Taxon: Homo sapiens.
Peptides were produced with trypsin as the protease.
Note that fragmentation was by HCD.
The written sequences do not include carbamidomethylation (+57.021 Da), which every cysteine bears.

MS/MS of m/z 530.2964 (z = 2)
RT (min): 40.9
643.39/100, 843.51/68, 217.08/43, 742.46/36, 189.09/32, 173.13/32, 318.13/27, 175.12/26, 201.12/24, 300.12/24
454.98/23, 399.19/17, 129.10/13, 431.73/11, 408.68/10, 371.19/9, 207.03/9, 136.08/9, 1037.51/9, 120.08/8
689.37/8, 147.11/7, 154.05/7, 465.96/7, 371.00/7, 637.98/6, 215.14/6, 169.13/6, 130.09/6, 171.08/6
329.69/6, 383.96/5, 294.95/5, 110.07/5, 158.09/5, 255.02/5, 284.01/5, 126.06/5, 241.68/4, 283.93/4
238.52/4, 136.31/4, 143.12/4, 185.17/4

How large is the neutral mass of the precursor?
Take the m/z, subtract 1.00728, multiply what remains by 2, and you get 1058.578 Da.

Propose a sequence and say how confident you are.
SQ(deam)TVLNQLR 0.99

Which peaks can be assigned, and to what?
{"y1": 175.12, "y5": 643.39, "y6": 742.46, "y7": 843.51, "b2": 217.08, "b3": 318.13, "y1-NH3": 158.09, "b3-H2O": 300.12, "b4-H2O": 399.19, "a2": 189.09, "TV-CO internal": 173.13, "TV internal": 201.12}

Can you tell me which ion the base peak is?
Ion y5 is the peak at m/z 643.39: the last 5 residues (LNQLR), charge 1+.

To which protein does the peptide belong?
Epidermal growth factor receptor kinase substrate 8-like protein 2 (EPS8L2, Q9H6S3), residues 123 to 131.